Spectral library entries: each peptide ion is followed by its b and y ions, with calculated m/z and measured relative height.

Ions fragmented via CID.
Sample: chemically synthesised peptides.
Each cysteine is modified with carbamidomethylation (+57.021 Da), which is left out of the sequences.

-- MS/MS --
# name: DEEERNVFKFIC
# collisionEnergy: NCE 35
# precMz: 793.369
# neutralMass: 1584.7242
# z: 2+
#Mass	I	label
245.0768	1	b2
292.1326	12	y2
374.1194	1	b3
387.1566	1	b6^2
407.2200	1	y6^2
436.6909	1	b7^2
439.2010	13	y3
464.2415	1	y7^2
503.1620	1	b4
510.2251	1	b8^2
542.2921	7	y8^2
567.2960	15	y4
574.2725	10	b9^2
606.8134	18	y9^2
647.8068	100	b10^2
659.2631	5	b5
671.3347	15	y10^2
704.3488	85	b11^2
714.3643	15	y5
735.8559	48	y11^2
773.3060	7	b6
813.4327	2	y6
872.3745	38	b7
927.4757	3	y7
1019.4429	82	b8
1083.5768	3	y8
1147.5378	80	b9
1212.6194	1	y9
1294.6062	19	b10
1341.6620	1	y10
1407.6903	5	b11

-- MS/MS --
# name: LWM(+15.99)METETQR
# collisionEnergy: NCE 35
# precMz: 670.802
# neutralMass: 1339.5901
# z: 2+
#Mass	I	label
300.1707	25	b2
303.1775	5	y2
382.1827	2	y6^2
404.2252	22	y3
447.2061	30	b3
521.2206	31	y8^2
533.2678	23	y4
578.2465	14	b4
614.2603	36	y9^2
634.3155	60	y5
707.2891	23	b5
763.3581	43	y6
808.3368	11	b6
894.3986	91	y7
937.3794	13	b7
1038.4271	6	b8
1041.4340	100	y8
1166.4857	7	b9
1227.5133	1	y9

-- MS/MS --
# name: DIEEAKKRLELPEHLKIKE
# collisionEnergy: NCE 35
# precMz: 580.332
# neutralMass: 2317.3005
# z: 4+
#Mass	I	label
173.1163	1	y4^3
195.1234	1	y3^2
229.1183	7	b2
256.4973	1	y6^3
259.1708	2	y4^2
272.1483	1	b7^3
276.1554	5	y2
299.5115	1	y7^3
315.7129	2	y5^2
324.1821	1	b8^3
331.8624	1	y8^3
358.1609	2	b3
384.2423	19	y6^2
389.2395	4	y3
412.5713	1	y10^3
450.2660	1	y11^3
485.7694	6	b8^2
487.2035	8	b4
497.2900	12	y8^2
502.2997	5	y12^3
517.3344	12	y4
542.3115	3	b9^2
544.9980	12	y13^3
553.8320	24	y9^2
563.6370	27	b14^3
587.6964	1	y14^3
601.3317	5	b15^3
611.3754	25	y15^3
630.4185	18	y5
644.0301	9	b16^3
654.3896	26	y16^3
663.3748	8	b11^2
674.8954	3	y11^2
681.7247	17	b17^3
686.3356	7	b6
697.4038	100	y17^3
711.9012	3	b12^2
724.4231	48	b18^3
735.0984	1	y18^3
752.9459	2	y12^2
767.4774	7	y6
776.4225	38	b13^2
814.4305	2	b7
816.9934	3	y13^2
844.9520	8	b14^2
881.0409	1	y14^2
896.5200	1	y7
901.4940	5	b15^2
916.5594	3	y15^2
965.5414	4	b16^2
970.5316	1	b8
993.5728	3	y8
1022.0835	1	b17^2
1045.6021	1	y17^2
1106.6569	1	y9
1212.6583	1	b10
1235.6995	1	y10
1325.7423	1	b11
1348.7834	1	y11
1551.8376	1	b13

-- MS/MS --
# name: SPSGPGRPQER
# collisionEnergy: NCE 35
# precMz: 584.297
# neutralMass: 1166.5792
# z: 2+
#Mass	I	label
175.1190	19	y1
185.0921	4	b2
272.1241	4	b3
304.1616	5	y2
320.1641	1	b7^2
329.1456	5	b4
343.1906	3	y5^2
420.2278	19	y7^2
432.2201	5	y3
432.7198	1	b9^2
448.7385	37	y8^2
483.2198	30	b6
492.2545	75	y9^2
497.2411	9	b10^2
529.2729	100	y4
540.7809	15	y10^2
639.3209	47	b7
685.3740	3	y5
736.3737	2	b8
742.3954	1	y6
839.4482	4	y7
864.4323	8	b9
896.4697	4	y8
983.5017	1	y9
993.4749	67	b10

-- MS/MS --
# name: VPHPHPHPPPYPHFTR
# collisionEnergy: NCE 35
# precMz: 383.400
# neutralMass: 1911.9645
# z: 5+
#Mass	I	label
175.1190	1	y1
187.4362	1	y4^3
190.1045	1	b5^3
197.1284	3	b2
212.1212	1	y3^2
216.1237	1	b4^2
222.4555	1	b6^3
268.1418	1	b7^3
274.1415	1	y6^3
276.1666	2	y2
280.6506	1	y4^2
284.6532	3	b5^2
329.1770	4	y5^2
332.8436	1	b9^3
333.1795	1	b6^2
334.1874	10	b3
338.8434	4	y8^3
365.1945	10	b10^3
371.1943	100	y9^3
401.7090	16	b7^2
410.7086	1	y6^2
416.8806	1	y10^3
419.5490	1	b11^3
423.2350	7	y3
449.2315	18	y11^3
450.2354	17	b8^2
451.8999	2	b12^3
459.2350	5	y7^2
494.9178	1	y12^3
497.5862	1	b13^3
507.7614	4	y8^2
527.2687	54	y13^3
547.2881	1	b10^2
556.2878	20	y9^2
560.2939	1	y4
568.2991	1	b5
572.9551	1	y14^3
580.2916	2	b15^3
605.3060	1	y15^3
624.8173	1	y10^2
657.3467	1	y5
665.3518	1	b6
673.3436	4	y11^2
741.8731	1	y12^2
790.3995	1	y13^2
802.4107	1	b7
820.4100	1	y6
917.4628	1	y7
1111.5684	1	y9

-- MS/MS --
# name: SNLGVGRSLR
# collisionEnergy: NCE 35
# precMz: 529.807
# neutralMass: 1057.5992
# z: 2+
#Mass	I	label
175.1190	15	y1
202.0822	15	b2
288.2030	2	y2
294.6824	1	y5^2
315.1663	5	b3
344.2166	3	y6^2
372.1878	11	b4
372.7274	11	y7^2
375.2350	8	y3
386.2090	2	b8^2
429.2694	100	y8^2
442.7511	3	b9^2
471.2562	2	b5
486.2909	8	y9^2
588.3576	7	y5
684.3787	14	b7
687.4260	3	y6
744.4475	6	y7
771.4108	3	b8
857.5316	9	y8
884.4948	23	b9

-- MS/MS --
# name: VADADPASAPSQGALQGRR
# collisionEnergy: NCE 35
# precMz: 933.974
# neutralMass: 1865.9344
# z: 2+
#Mass	I	label
286.1397	1	b3
331.2201	1	y2
357.1768	1	b4
388.2415	1	y3
472.2038	1	b5
486.7703	1	y9^2
516.3001	1	y4
535.2967	2	y10^2
569.2566	1	b6
570.8152	1	y11^2
614.3312	1	y12^2
629.3842	1	y5
640.2937	1	b7
649.8499	1	y13^2
698.3762	100	y14^2
727.3257	1	b8
755.8896	1	y15^2
757.4427	1	y7
791.4083	20	y16^2
798.3629	1	b9
846.9186	1	b18^2
848.9217	2	y17^2
885.5013	1	y8
895.4156	1	b10
972.5333	1	y9
982.4476	1	b11
1069.5861	1	y10
1110.5062	1	b12
1140.6232	1	y11
1167.5277	1	b13
1227.6553	1	y12
1238.5648	1	b14
1298.6924	1	y13
1351.6488	1	b15
1395.7451	1	y14
1479.7074	1	b16
1510.7721	1	y15
1536.7289	1	b17
1581.8092	1	y16
1692.8300	1	b18

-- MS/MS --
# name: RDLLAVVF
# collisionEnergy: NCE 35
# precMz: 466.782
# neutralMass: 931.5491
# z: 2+
#Mass	I	label
166.0863	19	y1
249.6554	1	b4^2
265.1547	25	y2
272.1353	1	b2
285.1739	1	b5^2
334.7081	10	b6^2
364.2231	4	y3
384.2423	100	b7^2
435.2602	2	y4
498.3035	2	b4
548.3442	1	y5
569.3406	8	b5
661.4283	1	y6
668.4090	52	b6
767.4774	61	b7
776.4553	1	y7

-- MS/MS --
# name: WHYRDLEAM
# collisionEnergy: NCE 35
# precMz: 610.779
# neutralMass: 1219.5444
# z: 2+
#Mass	I	label
221.0954	6	y2
322.1586	1	b4^2
324.1455	34	b2
350.1380	1	y3
379.6721	2	b5^2
436.2141	6	b6^2
449.2104	1	y7^2
463.2221	3	y4
487.2088	9	b3
500.7354	66	b7^2
517.7398	27	y8^2
536.2540	100	b8^2
578.2490	14	y5
643.3099	3	b4
734.3502	9	y6
758.3369	7	b5
871.4210	8	b6
897.4135	50	y7
1000.4636	18	b7
1034.4724	3	y8
1071.5006	8	b8